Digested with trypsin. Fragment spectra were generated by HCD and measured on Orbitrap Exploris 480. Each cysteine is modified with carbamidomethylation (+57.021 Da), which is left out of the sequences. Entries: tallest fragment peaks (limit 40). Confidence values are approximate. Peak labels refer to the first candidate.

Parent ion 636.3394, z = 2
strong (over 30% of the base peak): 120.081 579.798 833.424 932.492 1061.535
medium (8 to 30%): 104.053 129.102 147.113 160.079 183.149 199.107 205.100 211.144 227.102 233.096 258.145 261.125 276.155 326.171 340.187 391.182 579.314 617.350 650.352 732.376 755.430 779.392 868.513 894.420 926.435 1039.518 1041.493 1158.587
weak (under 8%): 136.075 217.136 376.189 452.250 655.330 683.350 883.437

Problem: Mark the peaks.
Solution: 147.113 -> y1, 276.155 -> y2, 391.182 -> y3, 617.350 -> y5, 732.376 -> y6, 833.424 -> y7, 932.492 -> y8, 1061.535 -> y9, 1158.587 -> y10, 579.798 -> y10^2+, 211.144 -> b2, 340.187 -> b3, 655.330 -> b6, 129.102 -> y1-H2O, 258.145 -> y2-H2O, 183.149 -> a2, 199.107 -> internal PE-CO, 227.102 -> internal PE, 326.171 -> internal PEV

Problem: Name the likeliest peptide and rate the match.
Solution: {"LPEVTDLIDEK": 0.99}
Looks chimeric with: TSVKEPLLFDEAPFTSK [z=3] - 579.314 -> y5, 650.352 -> y6, 755.430 -> b7, 779.392 -> y7, 868.513 -> b8, 894.420 -> y8, 1041.493 -> y9